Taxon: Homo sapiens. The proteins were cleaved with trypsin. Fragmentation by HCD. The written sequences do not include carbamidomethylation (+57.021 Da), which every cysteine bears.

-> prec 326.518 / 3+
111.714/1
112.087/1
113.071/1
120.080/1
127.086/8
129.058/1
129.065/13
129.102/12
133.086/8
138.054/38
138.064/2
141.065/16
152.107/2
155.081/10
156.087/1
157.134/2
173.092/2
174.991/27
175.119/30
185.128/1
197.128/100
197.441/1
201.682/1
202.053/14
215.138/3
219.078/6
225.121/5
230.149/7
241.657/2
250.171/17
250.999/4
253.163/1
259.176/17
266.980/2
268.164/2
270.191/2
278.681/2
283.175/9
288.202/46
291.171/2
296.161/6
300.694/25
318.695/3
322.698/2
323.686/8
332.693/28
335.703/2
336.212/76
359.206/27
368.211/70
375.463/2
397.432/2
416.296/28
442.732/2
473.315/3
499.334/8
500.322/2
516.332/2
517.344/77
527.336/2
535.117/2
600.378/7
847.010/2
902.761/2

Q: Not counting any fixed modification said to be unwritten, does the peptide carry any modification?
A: Yes, specifically oxidation on M4.

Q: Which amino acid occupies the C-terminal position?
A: That is arginine (R).

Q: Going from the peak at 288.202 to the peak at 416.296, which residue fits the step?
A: The gap comes to 128.094. The residue that fits is lysine (K), residue mass 128.095.

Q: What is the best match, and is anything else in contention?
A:
1) ELAM[Oxidation]TKLR - 99%

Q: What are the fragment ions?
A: imm. R-NH3 (112.087) | internal-LA-CO (157.134) | y(1)+ (175.119) | internal-LA (185.128) | a(2)+ (215.138) | internal-AM[Oxidation] (219.078) | b(2)-H2O+ (225.121) | internal-TK (230.149) | y(4)-H2O++ (250.171) | y(4)++ (259.176) | y(2)-H2O+ (270.191) | y(2)+ (288.202) | b(3)-H2O+ (296.161) | y(5)-CH4SO++ (300.694) | y(5)-H2O++ (323.686) | y(5)++ (332.693) | y(6)-CH4SO++ (336.212) | y(6)-H2O++ (359.206) | y(6)++ (368.211) | y(3)+ (416.296) | y(4)-H2O+ (499.334) | y(4)-NH3+ (500.322) | y(4)+ (517.344) | y(5)-CH4SO+ (600.378)